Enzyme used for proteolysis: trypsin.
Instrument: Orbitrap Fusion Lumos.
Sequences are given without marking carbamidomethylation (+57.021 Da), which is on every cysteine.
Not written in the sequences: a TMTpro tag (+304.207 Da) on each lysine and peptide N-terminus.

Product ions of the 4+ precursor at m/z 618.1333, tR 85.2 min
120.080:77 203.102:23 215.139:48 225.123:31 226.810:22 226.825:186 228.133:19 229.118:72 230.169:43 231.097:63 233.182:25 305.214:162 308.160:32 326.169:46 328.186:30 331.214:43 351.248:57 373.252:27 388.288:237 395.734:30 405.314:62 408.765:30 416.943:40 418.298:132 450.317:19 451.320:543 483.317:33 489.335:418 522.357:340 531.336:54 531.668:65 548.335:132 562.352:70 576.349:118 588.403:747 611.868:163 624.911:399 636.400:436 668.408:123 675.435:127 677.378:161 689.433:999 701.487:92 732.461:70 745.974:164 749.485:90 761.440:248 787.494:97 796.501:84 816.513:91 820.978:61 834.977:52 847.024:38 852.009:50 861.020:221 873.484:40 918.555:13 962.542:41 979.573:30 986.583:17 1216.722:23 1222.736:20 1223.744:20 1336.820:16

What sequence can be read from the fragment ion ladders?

Neutral precursor mass: 2468.504 Da, from m/z 618.1333 at charge 4+.

The y series is read from the C-terminus and starts from water plus a proton (19.018):
y1 451.320: +432.302 = K(+304.21)
y2 522.357: +71.037 = A
y3 636.400: +114.043 = N
y4 749.485: +113.085 = L/I
y6 979.573: +230.088 = possibly E + T
End of the y ladder to MH+: 1489.94 = a gap (residues unknown)

Take a proton (1.007) as the start and read the b series from the N-terminus:
b1 418.298: +417.291 = L/I with the terminal +304.21
b2 489.335: +71.037 = A
b3 588.403: +99.068 = V
b4 701.487: +113.084 = L/I
b5 816.513: +115.026 = D

b 816.513 plus y 979.573 differs from the neutral mass plus two protons by 674.43 = a gap (residues unknown)

That gives LAVLD{674.43}{230.088}LNAK; these steps do not settle the rest. L = Leu or Ile.

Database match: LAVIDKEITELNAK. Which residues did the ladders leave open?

674.43 = K[TMTpro]EI (calculated 674.429)
230.088 = TE (calculated 230.090)
Peptide mass: 2468.504 Da (calculated).

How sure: 99%
Labelled peaks: 689.433 (b7^2+), 588.403 (b3), 451.320 (y1), 636.400 (y3), 489.335 (b2), 624.911 (b6^2+), 522.357 (y2), 861.020 (b10^2+), 745.974 (b8^2+), 305.214 (whole tag), 677.378 (internal DKE), 418.298 (b1), 548.335 (internal DK), 675.435 (internal KEI), 787.494 (b9-18^2+), 701.487 (b4), 816.513 (b5), 749.485 (y4), 796.501 (b9^2+), 229.118 (internal ID), 732.461 (y4-17), 562.352 (internal KE), 231.097 (internal TE), 852.009 (b10-18^2+), 215.139 (internal IT), 962.542 (y6-17), 328.186 (internal VID), 979.573 (y6), 203.102 (internal TE-28), 228.133 (internal LN)